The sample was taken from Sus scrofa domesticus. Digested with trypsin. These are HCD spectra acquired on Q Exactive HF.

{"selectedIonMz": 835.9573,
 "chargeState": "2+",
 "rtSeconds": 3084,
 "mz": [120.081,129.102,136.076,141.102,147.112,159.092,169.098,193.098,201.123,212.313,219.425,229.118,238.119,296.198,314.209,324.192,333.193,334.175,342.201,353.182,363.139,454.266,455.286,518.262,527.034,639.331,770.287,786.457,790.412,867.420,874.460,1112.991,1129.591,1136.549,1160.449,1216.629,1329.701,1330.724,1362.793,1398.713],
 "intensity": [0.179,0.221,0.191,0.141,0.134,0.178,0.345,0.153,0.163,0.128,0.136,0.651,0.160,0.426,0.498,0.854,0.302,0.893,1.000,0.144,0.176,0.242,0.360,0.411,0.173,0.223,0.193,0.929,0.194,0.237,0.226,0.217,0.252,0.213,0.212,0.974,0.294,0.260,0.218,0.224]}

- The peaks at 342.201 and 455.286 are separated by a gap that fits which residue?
  Measured gap 113.085 versus residue mass 113.084: a match to leucine or isoleucine (L/I).

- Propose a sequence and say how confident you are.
  [Acetyl]-VSLISDLDPLKDWK (0.99)

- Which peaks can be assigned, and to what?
    129.102 y1-H2O
  147.112 y1
  159.092 immonium W
  201.123 a2
  229.118 b2
  314.209 a3
  324.192 b3-H2O
  333.193 y2
  342.201 b3
  454.266 internal DPLK
  455.286 b4
  639.331 b6-H2O
  786.457 y6
  1129.591 y9
  1216.629 y10
  1329.701 y11